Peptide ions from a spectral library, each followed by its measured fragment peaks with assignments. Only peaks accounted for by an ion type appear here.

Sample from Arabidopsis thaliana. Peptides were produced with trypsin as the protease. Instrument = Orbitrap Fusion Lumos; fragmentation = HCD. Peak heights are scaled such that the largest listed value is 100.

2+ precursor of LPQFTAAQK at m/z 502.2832
101.071 [14] Q immonium
120.081 [26] F immonium
129.102 [24] y1-H2O
130.086 [9] y1-NH3
147.113 [20] y1
183.149 [14] a2
211.144 [10] b2
257.161 [17] y2-H2O
258.145 [6] y2-NH3
275.172 [6] y2
339.202 [7] b3
346.209 [9] y3
373.187 [8] internal PQF
388.208 [8] y7-H2O^2
417.246 [8] y4
437.228 [18] y8-NH3^2
445.741 [100] y8^2
474.236 [7] internal PQFT
493.775 [54] p-NH3^2
518.293 [16] y5
665.363 [45] y6
776.397 [15] y7-NH3
793.419 [24] y7
890.474 [12] y8
Estimated confidence: 0.99